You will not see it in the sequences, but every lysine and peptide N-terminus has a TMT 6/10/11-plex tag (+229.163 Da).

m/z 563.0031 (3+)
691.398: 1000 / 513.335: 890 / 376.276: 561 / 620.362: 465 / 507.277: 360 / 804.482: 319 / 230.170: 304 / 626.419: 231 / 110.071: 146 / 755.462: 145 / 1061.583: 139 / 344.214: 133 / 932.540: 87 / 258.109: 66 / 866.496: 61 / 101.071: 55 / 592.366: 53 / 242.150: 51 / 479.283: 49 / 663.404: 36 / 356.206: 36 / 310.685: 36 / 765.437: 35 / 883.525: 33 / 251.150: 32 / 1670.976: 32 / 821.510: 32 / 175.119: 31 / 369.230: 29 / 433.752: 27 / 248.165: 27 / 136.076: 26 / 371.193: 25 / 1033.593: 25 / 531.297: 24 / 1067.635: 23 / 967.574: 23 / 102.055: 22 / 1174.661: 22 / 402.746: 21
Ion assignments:
101.071,imm Q
102.055,imm E
110.071,imm H
136.076,imm Y
230.170,tag ion
242.150,internal-LQ
251.150,internal-LH
258.109,internal-QE
344.214,b1
369.230,y4-H2O^2
371.193,internal-LQE
376.276,y1
433.752,y5-NH3^2
479.283,a2
507.277,b2
513.335,y2
592.366,a3
620.362,b3
626.419,y3
663.404,a4
691.398,b4
755.462,y4
804.482,b5
866.496,y5-NH3
883.525,y5
932.540,b6
1033.593,a7
1061.583,b7
1067.635,y7
1174.661,b8
Putative peptide: NYLALQELHK
ID confidence: almost certain
Modified residues: only the fixed ones; Elemental formula: C72[13C]8H129N17[15N]2O20; Mass error: +0.3 ppm; Bond coverage: 9 of 9; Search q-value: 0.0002; Protein: Glutathione peroxidase (GPX8, A0A8C0MGU0); Observed mass: 1685.987 Da; Residues the ladder does not order: none

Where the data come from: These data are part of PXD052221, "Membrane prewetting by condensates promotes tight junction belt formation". The sample was sourced from Canis lupus familiaris. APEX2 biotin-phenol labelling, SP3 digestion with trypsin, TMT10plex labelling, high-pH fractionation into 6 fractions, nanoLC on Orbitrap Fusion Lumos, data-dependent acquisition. The peptides result from digestion with trypsin. Mass spectrometer: Orbitrap Fusion Lumos.